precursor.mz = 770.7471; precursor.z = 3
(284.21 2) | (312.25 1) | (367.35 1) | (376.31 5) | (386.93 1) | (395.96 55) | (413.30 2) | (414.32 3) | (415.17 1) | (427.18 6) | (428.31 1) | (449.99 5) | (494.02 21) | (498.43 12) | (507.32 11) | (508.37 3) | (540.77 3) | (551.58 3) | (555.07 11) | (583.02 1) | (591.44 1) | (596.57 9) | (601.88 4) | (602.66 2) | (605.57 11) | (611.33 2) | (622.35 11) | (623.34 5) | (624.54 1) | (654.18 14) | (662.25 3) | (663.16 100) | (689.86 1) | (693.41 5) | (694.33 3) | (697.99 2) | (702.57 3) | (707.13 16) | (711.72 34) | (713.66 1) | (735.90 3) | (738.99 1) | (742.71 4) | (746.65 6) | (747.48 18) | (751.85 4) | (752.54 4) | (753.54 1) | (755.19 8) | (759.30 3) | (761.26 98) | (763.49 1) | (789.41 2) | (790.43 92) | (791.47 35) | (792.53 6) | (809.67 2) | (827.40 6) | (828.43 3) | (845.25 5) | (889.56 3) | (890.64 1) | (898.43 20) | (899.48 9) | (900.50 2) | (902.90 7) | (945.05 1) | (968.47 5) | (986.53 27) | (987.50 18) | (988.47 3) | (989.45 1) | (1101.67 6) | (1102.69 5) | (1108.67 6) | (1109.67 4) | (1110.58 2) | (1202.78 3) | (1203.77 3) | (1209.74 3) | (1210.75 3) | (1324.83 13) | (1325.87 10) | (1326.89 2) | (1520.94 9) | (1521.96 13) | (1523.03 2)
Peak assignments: b10++ at 663.16, b12++ at 761.26, y5 at 790.43, y5++ at 395.96, y5 isotope at 791.47, b11++ at 711.72, y7 at 986.53, y7++ at 494.02, b6 at 898.43, y7 isotope at 987.50, y11++ at 707.13, b10 at 1324.83, b7++ at 498.43, b9++ at 605.57, b8++ at 555.07, y3 at 622.35, y2 at 507.32, b10 isotope at 1325.87, b9-H2O++ at 596.57, b12 at 1520.94, b6 isotope at 899.48, y8 at 1101.67, b5 at 827.40, b8 at 1108.67, y8 isotope at 1102.69, y1 at 376.31, y3 isotope at 623.34, y4 at 693.41, b12-H2O++ at 751.85, b8 isotope at 1109.67, y9++ at 601.88, y8++ at 551.58, b5 isotope at 828.43, b9 at 1209.74, y6 at 889.56, y2 isotope at 508.37, b5++ at 414.32, b3 at 611.33, y6 isotope at 890.64
ID: [+229.1629]-HMLTDAPLTDPVPADMK[+229.1629], near certain
Calculated mass: 2309.2165 Da | Precursor error: +1.3 ppm | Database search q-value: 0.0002 | Measured neutral mass: 2309.219 Da | Residues whose order the peaks leave open: H1-L3, T4-D5

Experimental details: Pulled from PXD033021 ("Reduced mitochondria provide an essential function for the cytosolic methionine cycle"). The sample originates from Paratrimastix pyriformis. Experimental condition: material: cells; tmt channels: differential centrifugation subcellular fractions (LOPIT). The peptides come from proteins digested with trypsin. Instrument = Orbitrap Fusion; fragmentation = CID. Fragment m/z values are accurate only to about 0.5.